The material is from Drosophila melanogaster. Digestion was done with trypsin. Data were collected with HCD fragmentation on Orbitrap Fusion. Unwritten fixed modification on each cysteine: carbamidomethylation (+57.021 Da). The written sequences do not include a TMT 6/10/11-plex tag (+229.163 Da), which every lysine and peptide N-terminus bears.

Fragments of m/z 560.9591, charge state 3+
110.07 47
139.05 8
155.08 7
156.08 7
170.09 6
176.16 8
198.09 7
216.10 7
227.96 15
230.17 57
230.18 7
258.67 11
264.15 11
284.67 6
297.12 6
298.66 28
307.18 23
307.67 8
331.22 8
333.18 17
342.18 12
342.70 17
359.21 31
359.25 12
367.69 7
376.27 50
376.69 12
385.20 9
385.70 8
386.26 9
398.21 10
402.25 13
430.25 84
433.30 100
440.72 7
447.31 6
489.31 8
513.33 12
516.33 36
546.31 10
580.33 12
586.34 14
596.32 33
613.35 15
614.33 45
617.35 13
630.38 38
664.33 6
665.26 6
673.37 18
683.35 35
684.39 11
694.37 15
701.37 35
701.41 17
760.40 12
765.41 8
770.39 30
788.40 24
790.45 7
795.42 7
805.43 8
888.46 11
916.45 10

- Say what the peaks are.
  y1 (376.27); y2 (433.30); y3 (580.33); y4 (694.37); y5 (765.41); b1 (359.21); b2 (430.25); b4 (614.33); b5 (701.37); b6 (788.40); b7 (916.45); y1-17 (359.25); y3-64 (516.33); y4-64 (630.38); y5-64 (701.41); b4-18 (596.32); b5-18 (683.35); b6-18 (770.39); a1 (331.22); a2 (402.25); a4 (586.34); a5 (673.37); a6 (760.40); a7 (888.46); internal SQ-18 (198.09); internal SQ (216.10); intact tag (230.17)

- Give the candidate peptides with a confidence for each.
  EAPSSSQANM(+15.99)GK (confident)

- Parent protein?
  LD23562p (EG:8D8.4, Q8MR29), residues 33 to 44.

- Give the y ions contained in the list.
  y1, y2, y3, y4 and y5.

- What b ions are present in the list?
  b1, b2, b4, b5, b6 and b7.